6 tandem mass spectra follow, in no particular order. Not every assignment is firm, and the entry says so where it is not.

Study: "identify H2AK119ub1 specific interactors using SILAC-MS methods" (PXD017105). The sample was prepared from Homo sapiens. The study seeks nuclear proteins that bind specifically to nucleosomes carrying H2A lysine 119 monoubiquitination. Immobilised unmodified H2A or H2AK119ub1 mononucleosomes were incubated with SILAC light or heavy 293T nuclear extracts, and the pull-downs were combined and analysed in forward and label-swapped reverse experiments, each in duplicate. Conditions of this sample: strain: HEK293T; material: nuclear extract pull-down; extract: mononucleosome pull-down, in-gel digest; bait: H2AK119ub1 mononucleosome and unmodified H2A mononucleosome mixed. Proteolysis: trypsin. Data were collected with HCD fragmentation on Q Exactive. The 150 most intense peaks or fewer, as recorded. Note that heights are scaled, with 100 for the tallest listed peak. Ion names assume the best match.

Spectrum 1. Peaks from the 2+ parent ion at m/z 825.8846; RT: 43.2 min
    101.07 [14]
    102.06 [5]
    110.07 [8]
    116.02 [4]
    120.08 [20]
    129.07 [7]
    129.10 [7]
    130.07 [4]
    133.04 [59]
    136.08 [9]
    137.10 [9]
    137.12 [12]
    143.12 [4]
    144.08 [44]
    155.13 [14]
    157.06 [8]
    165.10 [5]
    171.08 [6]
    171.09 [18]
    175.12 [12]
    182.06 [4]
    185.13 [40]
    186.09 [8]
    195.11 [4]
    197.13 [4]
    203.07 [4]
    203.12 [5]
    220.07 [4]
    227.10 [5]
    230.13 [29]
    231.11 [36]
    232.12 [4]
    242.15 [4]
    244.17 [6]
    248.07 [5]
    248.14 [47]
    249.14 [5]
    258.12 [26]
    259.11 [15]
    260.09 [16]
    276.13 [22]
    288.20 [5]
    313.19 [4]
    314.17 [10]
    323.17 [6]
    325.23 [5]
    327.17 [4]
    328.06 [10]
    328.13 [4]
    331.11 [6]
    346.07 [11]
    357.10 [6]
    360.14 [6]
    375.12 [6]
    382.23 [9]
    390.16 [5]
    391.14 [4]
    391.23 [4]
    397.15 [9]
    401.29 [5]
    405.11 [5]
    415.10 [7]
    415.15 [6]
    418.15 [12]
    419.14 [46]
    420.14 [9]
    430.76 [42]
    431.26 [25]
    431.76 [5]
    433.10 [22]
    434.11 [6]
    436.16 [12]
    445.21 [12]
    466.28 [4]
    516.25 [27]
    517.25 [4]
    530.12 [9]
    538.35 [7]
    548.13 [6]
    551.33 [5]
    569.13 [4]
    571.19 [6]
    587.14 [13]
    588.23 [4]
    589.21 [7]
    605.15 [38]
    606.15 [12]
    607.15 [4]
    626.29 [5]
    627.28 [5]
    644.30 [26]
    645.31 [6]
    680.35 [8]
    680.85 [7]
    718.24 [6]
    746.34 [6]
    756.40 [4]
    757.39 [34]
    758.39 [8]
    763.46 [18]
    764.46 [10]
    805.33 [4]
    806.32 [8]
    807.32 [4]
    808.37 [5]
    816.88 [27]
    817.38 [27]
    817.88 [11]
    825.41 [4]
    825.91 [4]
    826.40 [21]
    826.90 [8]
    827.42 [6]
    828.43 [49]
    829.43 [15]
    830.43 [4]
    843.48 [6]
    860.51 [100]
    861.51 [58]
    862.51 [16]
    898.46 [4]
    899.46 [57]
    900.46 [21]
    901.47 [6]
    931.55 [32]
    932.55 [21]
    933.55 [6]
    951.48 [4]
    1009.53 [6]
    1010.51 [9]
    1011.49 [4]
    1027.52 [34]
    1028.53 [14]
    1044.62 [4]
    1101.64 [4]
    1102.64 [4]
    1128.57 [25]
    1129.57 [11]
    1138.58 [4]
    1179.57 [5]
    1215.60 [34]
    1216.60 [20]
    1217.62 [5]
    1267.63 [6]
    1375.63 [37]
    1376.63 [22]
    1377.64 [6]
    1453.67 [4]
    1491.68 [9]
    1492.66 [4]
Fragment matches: 133.04 [imm(C(cam))] | 899.46 [y8+] | 828.43 [y7+] | 248.14 [a2+] | 419.14 [b3-NH3+] | 185.13 [y1+] | 1375.63 [y12+] | 1027.52 [y9+] | 1215.60 [y11+] | 757.39 [y6+] | 817.38 [parent-H2O++ isotope] | 816.88 [parent-H2O++] | 516.25 [y4+] | 258.12 [b2-H2O+] | 644.30 [y5+] | 1128.57 [y10+] | 276.13 [b2+] | 1376.63 [y12+ isotope] | 900.46 [y8+ isotope] | 1216.60 [y11+ isotope] | 120.08 [imm(F)] | 829.43 [y7+ isotope] | 259.11 [b2-NH3+] | 1028.53 [y9+ isotope] | 101.07 [a1+] | 436.16 [b3+] | 418.15 [b3-H2O+] | 445.21 [y3+] | 817.88 [parent-H2O++ 2nd isotope] | 1129.57 [y10+ isotope] | 314.17 [y2+] | 420.14 [b3-NH3+ isotope] | 758.39 [y6+ isotope] | 806.32 [b7-NH3+] | 645.31 [y5+ isotope] | 901.47 [y8+ 2nd isotope] | 1377.64 [y12+ 2nd isotope] | 249.14 [a2+ isotope] | 626.29 [y5-H2O+] | 248.07 [int(C[Carbamidomethyl]S)] | 102.06 [imm(E)] | 627.28 [y5-NH3+] | 313.19 [int(ALQ)] | 830.43 [y7+ 2nd isotope] | 517.25 [y4+ isotope] | 805.33 [b7-H2O+] | 807.32 [b7-NH3+ isotope] | 242.15 [int(LQ)] | 220.07 [int(C[Carbamidomethyl]S-CO)]
Top candidate: QFC[Carbamidomethyl]STQAALQAMER[Label:13C(6)15N(4)]
Confidence: firm
Lower-ranked matches: n/a

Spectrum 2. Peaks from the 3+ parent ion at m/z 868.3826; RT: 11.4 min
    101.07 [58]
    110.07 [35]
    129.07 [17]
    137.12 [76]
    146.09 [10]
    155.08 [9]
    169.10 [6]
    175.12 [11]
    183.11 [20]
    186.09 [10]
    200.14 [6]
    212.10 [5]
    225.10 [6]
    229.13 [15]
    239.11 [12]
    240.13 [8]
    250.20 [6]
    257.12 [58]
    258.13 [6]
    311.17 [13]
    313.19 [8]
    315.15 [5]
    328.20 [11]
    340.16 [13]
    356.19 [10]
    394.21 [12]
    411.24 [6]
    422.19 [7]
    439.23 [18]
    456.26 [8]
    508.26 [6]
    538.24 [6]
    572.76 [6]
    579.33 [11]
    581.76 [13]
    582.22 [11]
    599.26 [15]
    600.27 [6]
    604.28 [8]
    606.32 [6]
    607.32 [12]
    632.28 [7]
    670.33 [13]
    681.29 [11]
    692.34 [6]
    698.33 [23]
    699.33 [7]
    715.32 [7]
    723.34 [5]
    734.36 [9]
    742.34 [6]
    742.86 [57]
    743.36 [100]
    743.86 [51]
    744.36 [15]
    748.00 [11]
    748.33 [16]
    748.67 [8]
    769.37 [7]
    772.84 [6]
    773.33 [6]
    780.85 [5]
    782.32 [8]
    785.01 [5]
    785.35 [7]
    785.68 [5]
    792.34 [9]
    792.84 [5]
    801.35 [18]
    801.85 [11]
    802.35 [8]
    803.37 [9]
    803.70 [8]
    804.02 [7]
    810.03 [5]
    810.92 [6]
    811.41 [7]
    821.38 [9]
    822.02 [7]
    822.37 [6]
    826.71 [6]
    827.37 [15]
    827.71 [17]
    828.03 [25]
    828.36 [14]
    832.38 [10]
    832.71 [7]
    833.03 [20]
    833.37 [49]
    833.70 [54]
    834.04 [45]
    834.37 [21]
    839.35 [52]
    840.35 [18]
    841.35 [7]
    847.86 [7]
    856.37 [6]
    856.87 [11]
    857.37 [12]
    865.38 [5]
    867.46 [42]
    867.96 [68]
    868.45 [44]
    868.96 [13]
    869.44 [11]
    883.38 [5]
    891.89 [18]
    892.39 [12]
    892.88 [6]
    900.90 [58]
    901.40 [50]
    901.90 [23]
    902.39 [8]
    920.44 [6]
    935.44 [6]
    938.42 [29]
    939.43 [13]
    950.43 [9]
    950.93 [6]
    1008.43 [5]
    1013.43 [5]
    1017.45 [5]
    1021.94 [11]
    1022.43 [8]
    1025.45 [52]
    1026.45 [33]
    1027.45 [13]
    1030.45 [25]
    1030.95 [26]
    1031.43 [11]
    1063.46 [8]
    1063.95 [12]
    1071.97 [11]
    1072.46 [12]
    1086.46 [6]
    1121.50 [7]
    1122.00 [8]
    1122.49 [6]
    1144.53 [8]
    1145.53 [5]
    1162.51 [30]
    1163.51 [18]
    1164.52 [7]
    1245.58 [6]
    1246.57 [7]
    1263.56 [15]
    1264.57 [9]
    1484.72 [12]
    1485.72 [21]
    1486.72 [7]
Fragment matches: 101.07 [a2+] | 900.90 [y17++] | 257.12 [b3+] | 839.35 [y7+] | 1025.45 [y9+] | 901.40 [y17++ isotope] | 833.37 [b16++] | 110.07 [imm(H)] | 1026.45 [y9+ isotope] | 1162.51 [y10+] | 938.42 [y8+] | 1030.95 [y19++ isotope] | 1030.45 [y19++] | 901.90 [y17++ 2nd isotope] | 1163.51 [y10+ isotope] | 891.89 [y17-H2O++] | 801.35 [y15++] | 840.35 [y7+ isotope] | 129.07 [b2+] | 229.13 [a3+] | 1263.56 [y11+] | 581.76 [y10++] | 939.43 [y8+ isotope] | 892.39 [y17-H2O++ isotope] | 239.11 [b3-H2O+] | 857.37 [y16-NH3++ isotope] | 801.85 [y15++ isotope] | 328.20 [a4+] | 856.87 [y16-NH3++] | 1021.94 [y19-NH3++] | 681.29 [y5+] | 582.22 [y4+] | 175.12 [y1+] | 186.09 [int(GQ)] | 356.19 [b4+] | 950.43 [y18++] | 792.34 [y15-H2O++] | 782.32 [y6+] | 802.35 [y15++ 2nd isotope] | 1022.43 [y19-NH3++ isotope] | 632.28 [y11++] | 1164.52 [y10+ 2nd isotope] | 841.35 [y7+ 2nd isotope] | 856.37 [b8-H2O+] | 773.33 [y14++ isotope] | 258.13 [b3+ isotope] | 950.93 [y18++ isotope] | 772.84 [y14++] | 225.10 [int(HS)] | 892.88 [y17-H2O++ 2nd isotope] | 780.85 [b15-H2O++] | 1008.43 [y9-NH3+] | 865.38 [y16++] | 792.84 [y15-H2O++ isotope]
Top candidate: AGQVM[Carbamidomethyl]C[Carbamidomethyl]VAQGSGHTHSVGTVC[Carbamidomethyl]C[Carbamidomethyl]SR
Confidence: fair
Lower-ranked matches: n/a

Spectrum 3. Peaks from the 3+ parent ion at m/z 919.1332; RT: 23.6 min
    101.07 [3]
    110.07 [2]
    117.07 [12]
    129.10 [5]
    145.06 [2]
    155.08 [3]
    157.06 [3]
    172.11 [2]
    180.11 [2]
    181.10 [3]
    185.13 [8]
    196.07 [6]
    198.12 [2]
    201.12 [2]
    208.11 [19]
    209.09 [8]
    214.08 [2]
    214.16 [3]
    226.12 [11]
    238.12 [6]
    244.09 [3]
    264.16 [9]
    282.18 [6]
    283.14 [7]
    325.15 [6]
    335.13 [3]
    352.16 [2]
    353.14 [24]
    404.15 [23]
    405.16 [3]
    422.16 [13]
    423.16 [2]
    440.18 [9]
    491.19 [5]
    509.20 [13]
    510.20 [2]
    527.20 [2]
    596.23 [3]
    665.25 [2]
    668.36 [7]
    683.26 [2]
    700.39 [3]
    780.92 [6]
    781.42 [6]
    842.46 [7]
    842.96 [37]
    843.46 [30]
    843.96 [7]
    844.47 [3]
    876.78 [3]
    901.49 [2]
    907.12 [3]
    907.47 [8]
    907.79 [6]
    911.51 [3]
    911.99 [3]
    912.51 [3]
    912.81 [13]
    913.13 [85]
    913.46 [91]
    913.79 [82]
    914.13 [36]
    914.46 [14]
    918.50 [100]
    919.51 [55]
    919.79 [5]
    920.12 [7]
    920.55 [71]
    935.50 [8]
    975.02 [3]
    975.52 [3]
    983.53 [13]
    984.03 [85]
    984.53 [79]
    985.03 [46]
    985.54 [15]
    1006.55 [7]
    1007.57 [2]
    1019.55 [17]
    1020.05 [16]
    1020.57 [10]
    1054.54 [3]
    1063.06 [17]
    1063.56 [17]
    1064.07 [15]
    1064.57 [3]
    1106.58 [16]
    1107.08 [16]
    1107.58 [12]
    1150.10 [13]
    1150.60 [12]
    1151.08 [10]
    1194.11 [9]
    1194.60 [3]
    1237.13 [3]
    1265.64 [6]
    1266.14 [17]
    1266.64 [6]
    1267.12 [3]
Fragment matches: 913.46 [parent-H2O+++ isotope] | 984.03 [y20++] | 913.13 [parent-H2O+++] | 913.79 [parent-H2O+++ 2nd isotope] | 984.53 [y20++ isotope] | 985.03 [y20++ 2nd isotope] | 842.96 [y17++] | 914.13 [parent-H2O+++ 3rd isotope] | 843.46 [y17++ isotope] | 353.14 [b4-NH3+] | 208.11 [b2-H2O+] | 1019.55 [y21++] | 1063.06 [y22++] | 1266.14 [y27++ isotope] | 1063.56 [y22++ isotope] | 1107.08 [y23++ isotope] | 1020.05 [y21++ isotope] | 1106.58 [y23++] | 985.54 [y20++ 3rd isotope] | 1150.10 [y24++] | 1107.58 [y23++ 2nd isotope] | 1150.60 [y24++ isotope] | 117.07 [int(GS-CO)] | 226.12 [b2+] | 440.18 [b5-NH3+] | 935.50 [y19++] | 185.13 [y1+] | 209.09 [b2-NH3+] | 1006.55 [y10+] | 283.14 [b3+] | 843.96 [y17++ 2nd isotope] | 282.18 [y2+] | 1266.64 [y27++ 2nd isotope] | 1265.64 [y27++] | 844.47 [y17++ 3rd isotope] | 1054.54 [y22-NH3++] | 101.07 [a1+] | 700.39 [y14++] | 975.02 [y20-H2O++] | 155.08 [int(PG)] | 975.52 [y20-H2O++ isotope] | 1237.13 [y26++] | 352.16 [b4-H2O+] | 201.12 [int(TV)] | 198.12 [a2+] | 527.20 [b6-NH3+] | 145.06 [int(GS)]
Top candidate: QPGSSSSSAPGQPSTGVAR[Label:13C(6)15N(4)]PTVSSGPVPR[Label:13C(6)15N(4)]
Confidence: good
Lower-ranked matches: n/a

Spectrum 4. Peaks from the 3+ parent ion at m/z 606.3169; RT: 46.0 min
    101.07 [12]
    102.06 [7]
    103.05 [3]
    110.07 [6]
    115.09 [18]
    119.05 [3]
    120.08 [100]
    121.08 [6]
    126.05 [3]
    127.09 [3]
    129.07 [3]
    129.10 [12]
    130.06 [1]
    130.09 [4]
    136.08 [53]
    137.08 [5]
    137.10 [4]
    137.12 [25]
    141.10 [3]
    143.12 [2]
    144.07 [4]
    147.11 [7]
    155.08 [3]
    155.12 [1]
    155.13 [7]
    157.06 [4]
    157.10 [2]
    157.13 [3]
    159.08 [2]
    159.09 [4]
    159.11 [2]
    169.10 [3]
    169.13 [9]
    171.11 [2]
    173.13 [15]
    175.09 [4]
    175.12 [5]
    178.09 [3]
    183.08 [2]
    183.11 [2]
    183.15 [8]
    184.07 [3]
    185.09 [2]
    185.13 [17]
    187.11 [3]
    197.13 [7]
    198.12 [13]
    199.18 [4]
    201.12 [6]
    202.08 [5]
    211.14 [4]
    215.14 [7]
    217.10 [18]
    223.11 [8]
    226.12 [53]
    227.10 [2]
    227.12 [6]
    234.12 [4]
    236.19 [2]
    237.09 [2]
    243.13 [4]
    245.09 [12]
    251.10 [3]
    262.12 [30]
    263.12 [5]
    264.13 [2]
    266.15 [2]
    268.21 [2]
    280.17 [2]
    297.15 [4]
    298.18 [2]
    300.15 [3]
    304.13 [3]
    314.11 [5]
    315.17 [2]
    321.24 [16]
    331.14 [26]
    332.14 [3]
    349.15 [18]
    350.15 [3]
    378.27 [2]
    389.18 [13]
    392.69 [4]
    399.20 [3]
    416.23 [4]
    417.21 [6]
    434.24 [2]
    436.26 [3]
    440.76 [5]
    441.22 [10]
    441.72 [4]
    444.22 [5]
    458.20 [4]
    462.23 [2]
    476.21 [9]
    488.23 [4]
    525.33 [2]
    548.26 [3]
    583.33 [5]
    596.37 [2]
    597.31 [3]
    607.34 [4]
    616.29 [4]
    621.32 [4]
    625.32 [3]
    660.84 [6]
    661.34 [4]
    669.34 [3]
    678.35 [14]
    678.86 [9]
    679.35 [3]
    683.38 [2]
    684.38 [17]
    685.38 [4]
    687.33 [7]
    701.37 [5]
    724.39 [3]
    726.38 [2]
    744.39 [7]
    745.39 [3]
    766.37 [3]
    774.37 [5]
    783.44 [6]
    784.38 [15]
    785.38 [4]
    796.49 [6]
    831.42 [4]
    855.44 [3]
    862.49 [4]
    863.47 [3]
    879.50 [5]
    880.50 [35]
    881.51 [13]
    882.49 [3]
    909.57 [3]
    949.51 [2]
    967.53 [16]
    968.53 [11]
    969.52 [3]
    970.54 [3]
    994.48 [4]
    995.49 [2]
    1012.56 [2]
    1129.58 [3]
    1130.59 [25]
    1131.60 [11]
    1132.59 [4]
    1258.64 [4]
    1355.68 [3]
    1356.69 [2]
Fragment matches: 120.08 [imm(F)] | 136.08 [imm(Y)] | 226.12 [int(PQ)] | 880.50 [y7+] | 262.12 [b2+] | 331.14 [b3-H2O+] | 1130.59 [y9+] | 137.12 [y1-H2O+] | 349.15 [b3+] | 684.38 [y5+] | 967.53 [y8+] | 321.24 [y2+] | 173.13 [int(SL-CO)] | 678.35 [y11++] | 881.51 [y7+ isotope] | 198.12 [int(PQ-CO)] | 389.18 [int(PQY)] | 245.09 [b2-NH3+] | 101.07 [imm(Q)] | 968.53 [y8+ isotope] | 1131.60 [y9+ isotope] | 476.21 [int(PQYS)] | 169.13 [int(PV-CO)] | 678.86 [y11++ isotope] | 183.15 [int(LP-CO)] | 223.11 [int(YS-CO)] | 155.13 [y1+] | 197.13 [int(PV)] | 121.08 [imm(F) isotope] | 783.44 [y6+] | 201.12 [int(SL)] | 227.12 [int(PQ) isotope] | 137.08 [imm(Y) isotope] | 583.33 [y4+] | 202.08 [int(NS)] | 440.76 [y7++] | 444.22 [b4-H2O+] | 263.12 [b2+ isotope] | 862.49 [y7-H2O+] | 234.12 [a2+] | 211.14 [int(LP)] | 685.38 [y5+ isotope] | 297.15 [int(NSL-H2O)] | 621.32 [y10-NH3++] | 1258.64 [y10+] | 679.35 [y11++ 2nd isotope] | 350.15 [b3+ isotope] | 332.14 [b3-H2O+ isotope] | 184.07 [int(NS-H2O)] | 251.10 [int(YS)] | 436.26 [y3+] | 863.47 [y7-NH3+] | 315.17 [int(NSL)] | 185.09 [int(SP)] | 183.11 [int(SL-H2O)] | 280.17 [int(SLP-H2O)] | 462.23 [b4+] | 157.10 [int(SP-CO)] | 434.24 [a4+] | 726.38 [y12-NH3++] | 298.18 [int(SLP)]
Top candidate: FNSLPQYSPVTFDR[Label:13C(6)15N(4)]K[Label:13C(6)15N(2)]
Confidence: firm
Lower-ranked matches: n/a

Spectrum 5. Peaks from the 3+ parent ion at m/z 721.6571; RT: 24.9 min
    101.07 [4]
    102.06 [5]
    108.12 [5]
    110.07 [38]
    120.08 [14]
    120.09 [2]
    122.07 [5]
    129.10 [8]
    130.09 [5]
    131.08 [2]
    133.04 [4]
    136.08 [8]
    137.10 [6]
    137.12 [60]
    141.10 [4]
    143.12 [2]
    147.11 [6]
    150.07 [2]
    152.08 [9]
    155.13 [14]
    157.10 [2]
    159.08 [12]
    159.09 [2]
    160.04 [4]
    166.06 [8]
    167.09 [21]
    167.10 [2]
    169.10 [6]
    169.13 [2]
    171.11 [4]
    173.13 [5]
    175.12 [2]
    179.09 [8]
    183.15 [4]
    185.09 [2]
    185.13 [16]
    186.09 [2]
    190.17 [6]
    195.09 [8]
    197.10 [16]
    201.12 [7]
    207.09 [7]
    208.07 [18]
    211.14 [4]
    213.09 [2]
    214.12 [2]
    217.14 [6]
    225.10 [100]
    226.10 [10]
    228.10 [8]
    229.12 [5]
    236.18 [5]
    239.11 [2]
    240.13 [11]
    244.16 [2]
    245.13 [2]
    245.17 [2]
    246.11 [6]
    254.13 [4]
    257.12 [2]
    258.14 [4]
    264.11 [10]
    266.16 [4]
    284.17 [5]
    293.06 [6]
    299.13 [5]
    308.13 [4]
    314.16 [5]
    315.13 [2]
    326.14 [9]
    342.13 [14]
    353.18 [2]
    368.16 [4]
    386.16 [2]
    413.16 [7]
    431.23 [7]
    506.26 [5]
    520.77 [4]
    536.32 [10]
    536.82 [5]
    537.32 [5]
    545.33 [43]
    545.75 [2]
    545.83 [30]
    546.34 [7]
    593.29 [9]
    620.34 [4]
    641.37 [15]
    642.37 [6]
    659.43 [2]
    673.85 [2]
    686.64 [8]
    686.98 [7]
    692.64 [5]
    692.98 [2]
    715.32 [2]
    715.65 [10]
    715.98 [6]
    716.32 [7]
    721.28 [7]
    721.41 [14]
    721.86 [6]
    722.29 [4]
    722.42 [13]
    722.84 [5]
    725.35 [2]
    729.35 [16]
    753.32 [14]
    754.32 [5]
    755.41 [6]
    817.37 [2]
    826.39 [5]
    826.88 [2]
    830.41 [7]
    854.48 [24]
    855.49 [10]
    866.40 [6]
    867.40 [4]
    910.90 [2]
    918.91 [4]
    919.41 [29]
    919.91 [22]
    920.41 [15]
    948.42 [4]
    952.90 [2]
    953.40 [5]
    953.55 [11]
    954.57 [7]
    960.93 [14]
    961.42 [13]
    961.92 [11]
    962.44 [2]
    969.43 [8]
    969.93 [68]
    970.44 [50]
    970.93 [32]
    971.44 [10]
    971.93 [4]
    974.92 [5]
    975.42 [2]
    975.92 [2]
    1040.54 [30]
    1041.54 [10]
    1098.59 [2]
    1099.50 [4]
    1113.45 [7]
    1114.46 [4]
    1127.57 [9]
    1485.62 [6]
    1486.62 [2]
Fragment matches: 225.10 [b2+] | 969.93 [y16++] | 970.44 [y16++ isotope] | 110.07 [imm(H)] | 970.93 [y16++ 2nd isotope] | 919.41 [y15++] | 919.91 [y15++ isotope] | 197.10 [a2+] | 185.13 [y1+] | 920.41 [y15++ 2nd isotope] | 753.32 [y6+] | 960.93 [y16-H2O++] | 120.08 [imm(F)] | 961.42 [y16-H2O++ isotope] | 961.92 [y16-H2O++ 2nd isotope] | 226.10 [b2+ isotope] | 971.44 [y16++ 3rd isotope] | 715.65 [parent-H2O+++] | 326.14 [b3+] | 593.29 [y5+] | 136.08 [imm(Y)] | 207.09 [b2-H2O+] | 716.32 [parent-H2O+++ 2nd isotope] | 1113.45 [y9+] | 715.98 [parent-H2O+++ isotope] | 866.40 [y7+] | 692.64 [y17+++] | 826.39 [y13++] | 102.06 [imm(E)] | 506.26 [y4+] | 754.32 [y6+ isotope] | 368.16 [y6-H2O++] | 133.04 [imm(C(cam))] | 101.07 [imm(Q)] | 867.40 [y7+ isotope] | 1114.46 [y9+ isotope] | 308.13 [b3-H2O+] | 910.90 [b15++] | 353.18 [int(GER[Label:13C(6)15N(4)])] | 692.98 [y17+++ isotope] | 817.37 [y13-H2O++]
Top candidate: SHTGER[Label:13C(6)15N(4)]PFQC[Carbamidomethyl]SLC[Carbamidomethyl]SYASR[Label:13C(6)15N(4)]
Confidence: firm
Lower-ranked matches: n/a

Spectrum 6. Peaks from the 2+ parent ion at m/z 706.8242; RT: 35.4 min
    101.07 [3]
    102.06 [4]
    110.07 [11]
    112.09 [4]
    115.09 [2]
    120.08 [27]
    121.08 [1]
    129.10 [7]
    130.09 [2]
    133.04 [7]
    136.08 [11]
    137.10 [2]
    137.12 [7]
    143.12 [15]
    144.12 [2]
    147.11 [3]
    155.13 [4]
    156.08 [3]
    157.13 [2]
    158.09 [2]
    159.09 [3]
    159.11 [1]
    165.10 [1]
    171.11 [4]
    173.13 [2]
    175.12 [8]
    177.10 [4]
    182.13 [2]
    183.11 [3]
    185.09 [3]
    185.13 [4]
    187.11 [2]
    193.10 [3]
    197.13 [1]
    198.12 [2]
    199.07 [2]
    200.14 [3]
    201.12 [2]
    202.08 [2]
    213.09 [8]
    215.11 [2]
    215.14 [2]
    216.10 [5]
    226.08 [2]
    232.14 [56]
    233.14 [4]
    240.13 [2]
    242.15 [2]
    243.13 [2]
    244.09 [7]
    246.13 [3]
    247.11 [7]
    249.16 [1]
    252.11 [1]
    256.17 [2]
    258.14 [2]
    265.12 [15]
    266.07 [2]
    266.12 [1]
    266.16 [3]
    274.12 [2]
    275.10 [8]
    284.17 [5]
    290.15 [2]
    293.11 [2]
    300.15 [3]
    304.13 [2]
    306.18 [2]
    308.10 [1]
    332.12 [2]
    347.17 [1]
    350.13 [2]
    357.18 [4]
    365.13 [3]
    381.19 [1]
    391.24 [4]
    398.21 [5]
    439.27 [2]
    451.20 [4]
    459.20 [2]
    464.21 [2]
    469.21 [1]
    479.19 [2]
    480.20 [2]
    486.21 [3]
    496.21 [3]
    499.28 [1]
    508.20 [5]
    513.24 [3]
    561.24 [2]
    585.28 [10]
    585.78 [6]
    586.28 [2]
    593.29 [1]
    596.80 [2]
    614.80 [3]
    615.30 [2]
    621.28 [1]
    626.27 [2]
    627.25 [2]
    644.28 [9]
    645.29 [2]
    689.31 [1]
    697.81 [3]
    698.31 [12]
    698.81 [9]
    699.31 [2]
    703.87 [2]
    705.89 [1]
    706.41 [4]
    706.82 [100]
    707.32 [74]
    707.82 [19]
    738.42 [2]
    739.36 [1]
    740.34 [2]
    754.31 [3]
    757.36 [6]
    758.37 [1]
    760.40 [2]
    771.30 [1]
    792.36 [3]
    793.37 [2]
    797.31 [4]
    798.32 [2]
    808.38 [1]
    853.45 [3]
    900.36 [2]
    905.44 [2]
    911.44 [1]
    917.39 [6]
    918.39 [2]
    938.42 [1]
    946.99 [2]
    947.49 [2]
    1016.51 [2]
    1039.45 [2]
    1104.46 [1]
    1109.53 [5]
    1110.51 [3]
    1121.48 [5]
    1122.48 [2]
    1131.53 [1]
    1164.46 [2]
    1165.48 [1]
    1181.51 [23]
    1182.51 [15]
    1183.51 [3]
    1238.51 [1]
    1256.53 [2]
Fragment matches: 706.82 [parent++] | 707.32 [parent++ isotope] | 232.14 [y2+] | 1181.51 [b10+] | 707.82 [parent++ 2nd isotope] | 1182.51 [b10+ isotope] | 698.31 [parent-NH3++] | 136.08 [imm(Y)] | 585.28 [y10++] | 698.81 [parent-NH3++ isotope] | 175.12 [y1+] | 244.09 [b2+] | 585.78 [y10++ isotope] | 508.20 [b4+] | 216.10 [a2+] | 233.14 [y2+ isotope] | 102.06 [imm(E)] | 357.18 [b3+] | 112.09 [imm(R-NH3)] | 1183.51 [b10+ 2nd isotope] | 792.36 [y7+] | 101.07 [imm(Q)] | 215.11 [y2-NH3+] | 699.31 [parent-NH3++ 2nd isotope] | 158.09 [y1-NH3+] | 905.44 [y8+] | 793.37 [y7+ isotope] | 586.28 [y10++ 2nd isotope] | 480.20 [a4+] | 226.08 [b2-H2O+] | 621.28 [b5+] | 593.29 [a5+] | 347.17 [y3+]
Top candidate: NELEIPGQYDGR and a sodium ion in place of a proton (+21.982 Da), position not fixed by the fragments
Confidence: good
Lower-ranked matches: n/a